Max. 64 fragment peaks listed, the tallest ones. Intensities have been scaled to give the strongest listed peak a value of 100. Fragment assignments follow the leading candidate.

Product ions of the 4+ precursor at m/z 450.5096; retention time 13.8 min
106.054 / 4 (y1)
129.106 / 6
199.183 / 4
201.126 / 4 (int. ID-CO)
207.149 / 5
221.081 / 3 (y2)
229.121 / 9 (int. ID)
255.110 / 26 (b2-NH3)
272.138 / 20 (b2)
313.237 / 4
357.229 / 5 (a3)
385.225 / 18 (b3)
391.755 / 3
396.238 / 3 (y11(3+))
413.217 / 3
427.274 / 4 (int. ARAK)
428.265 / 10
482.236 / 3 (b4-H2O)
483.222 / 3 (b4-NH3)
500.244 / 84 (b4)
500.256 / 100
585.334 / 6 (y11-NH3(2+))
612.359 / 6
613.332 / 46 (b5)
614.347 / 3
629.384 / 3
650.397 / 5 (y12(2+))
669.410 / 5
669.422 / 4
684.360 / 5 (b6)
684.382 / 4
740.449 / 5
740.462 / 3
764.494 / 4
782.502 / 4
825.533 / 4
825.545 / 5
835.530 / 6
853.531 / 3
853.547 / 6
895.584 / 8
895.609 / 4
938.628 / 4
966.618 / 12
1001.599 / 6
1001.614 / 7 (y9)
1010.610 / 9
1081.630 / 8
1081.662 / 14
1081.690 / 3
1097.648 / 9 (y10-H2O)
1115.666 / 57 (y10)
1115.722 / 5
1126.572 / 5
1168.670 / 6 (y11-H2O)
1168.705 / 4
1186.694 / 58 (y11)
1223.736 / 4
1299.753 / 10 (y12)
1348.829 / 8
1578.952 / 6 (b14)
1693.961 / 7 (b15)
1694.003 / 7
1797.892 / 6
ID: DRIDIANARAKKLIDS
Reliability: confident
Also possible: none in contention
Molecular formula: C76H135N25O25 | Matched intensity: 57% | Backbone bonds with an ion: 8 of 15 | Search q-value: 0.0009 | Source protein: Synaptosomal-associated protein 23 (SNAP23, O00161) | Protein positions: 196-211 | Taxon: Homo sapiens | Stretches of unproven order: D1-R2, A8-I14

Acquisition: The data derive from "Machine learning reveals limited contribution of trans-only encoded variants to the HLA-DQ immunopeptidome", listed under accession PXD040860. The sample was obtained from Homo sapiens. The sample: run type: fraction series; strain: IHW09100; material: HLA-homozygous B lymphoblastoid cells; medium: RPMI with 15% fetal bovine serum and sodium pyruvate; extract: HLA-DQ-bound peptides (SPVL3 antibody affinity eluate); fraction: RP-HPLC fraction 19. Keep in mind that nobody digested this sample with a protease before measuring it. Mass spectrometer: TripleTOF 5600.